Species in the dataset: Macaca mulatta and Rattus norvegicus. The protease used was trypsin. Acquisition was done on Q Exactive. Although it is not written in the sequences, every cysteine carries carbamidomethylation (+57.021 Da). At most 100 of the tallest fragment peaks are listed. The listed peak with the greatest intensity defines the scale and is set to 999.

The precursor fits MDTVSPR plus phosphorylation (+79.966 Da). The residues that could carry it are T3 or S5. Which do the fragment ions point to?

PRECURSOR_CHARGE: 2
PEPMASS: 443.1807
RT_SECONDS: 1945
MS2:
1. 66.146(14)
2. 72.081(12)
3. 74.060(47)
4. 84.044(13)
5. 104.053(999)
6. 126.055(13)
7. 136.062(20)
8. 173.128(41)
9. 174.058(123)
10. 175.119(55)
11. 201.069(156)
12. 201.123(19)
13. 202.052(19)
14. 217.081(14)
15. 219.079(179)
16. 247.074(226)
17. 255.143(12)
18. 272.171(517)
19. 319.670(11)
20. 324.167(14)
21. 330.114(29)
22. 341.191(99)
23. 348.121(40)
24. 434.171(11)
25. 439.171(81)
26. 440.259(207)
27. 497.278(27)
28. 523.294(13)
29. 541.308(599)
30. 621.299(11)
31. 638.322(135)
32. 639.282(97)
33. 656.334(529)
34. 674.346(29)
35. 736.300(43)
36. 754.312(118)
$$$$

Looking at b3 at 348.121 and y3 at 439.171, the match is with S5, not with T3. The site is S5, that is, MDTVS[Phospho]PR.

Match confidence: 99%
Peaks accounted for: 175.119 y1, 272.171 y2, 439.171 y3, 639.282 y5, 754.312 y6, 247.074 b2, 348.121 b3, 255.143 y2-NH3, 341.191 y3-H3PO4, 440.259 y4-H3PO4, 541.308 y5-H3PO4, 656.334 y6-H3PO4, 736.300 y6-H2O, 330.114 b3-H2O, 219.079 a2, 434.171 prec-H2O++, 173.128 internal-TV-CO, 201.123 internal-TV, 217.081 internal-DT, 72.081 V immonium, 74.060 T immonium, 104.053 M immonium